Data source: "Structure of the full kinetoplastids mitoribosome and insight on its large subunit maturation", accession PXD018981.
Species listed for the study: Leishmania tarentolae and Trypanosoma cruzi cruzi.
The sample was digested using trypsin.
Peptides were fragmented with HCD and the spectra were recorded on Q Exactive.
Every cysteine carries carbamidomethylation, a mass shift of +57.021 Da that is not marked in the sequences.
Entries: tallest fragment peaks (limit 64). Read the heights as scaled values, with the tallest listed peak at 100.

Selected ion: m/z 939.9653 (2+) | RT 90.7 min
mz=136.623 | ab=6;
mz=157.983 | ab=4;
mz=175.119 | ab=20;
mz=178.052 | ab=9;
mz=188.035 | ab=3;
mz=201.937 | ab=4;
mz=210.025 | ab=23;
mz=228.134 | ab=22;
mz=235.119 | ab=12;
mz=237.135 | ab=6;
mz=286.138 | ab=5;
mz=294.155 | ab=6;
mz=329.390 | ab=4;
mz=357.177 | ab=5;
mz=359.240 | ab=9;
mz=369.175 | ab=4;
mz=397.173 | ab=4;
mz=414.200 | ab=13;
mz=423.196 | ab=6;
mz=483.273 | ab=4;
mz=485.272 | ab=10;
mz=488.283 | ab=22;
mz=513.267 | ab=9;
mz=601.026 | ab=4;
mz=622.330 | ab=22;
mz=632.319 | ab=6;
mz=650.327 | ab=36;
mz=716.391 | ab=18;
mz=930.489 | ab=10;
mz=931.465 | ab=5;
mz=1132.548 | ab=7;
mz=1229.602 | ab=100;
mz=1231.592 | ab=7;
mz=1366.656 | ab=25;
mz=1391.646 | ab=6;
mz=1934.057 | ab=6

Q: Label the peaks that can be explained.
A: 175.119 -> y1 +R, 359.240 -> y3 +LA, 488.283 -> y4 +E, 716.391 -> y6 +ID, 930.489 -> y8 +VD, 1132.548 -> y10 +SD, 1229.602 -> y11 +P, 1366.656 -> y12 +H, 228.134 -> b2 +VQ, 357.177 -> b3 +E, 414.200 -> b4 +G, 513.267 -> b5 +V, 650.327 -> b6 +H, 1391.646 -> b13, 397.173 -> b4-NH3, 632.319 -> b6-H2O, 485.272 -> a5, 622.330 -> a6, 235.119 -> int. HP, 237.135 -> int. VH, 286.138 -> int. EGV, 294.155 -> int. GVH, 423.196 -> int. EGVH

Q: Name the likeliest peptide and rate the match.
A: VQEGVHPSDVDIDELAR (secure)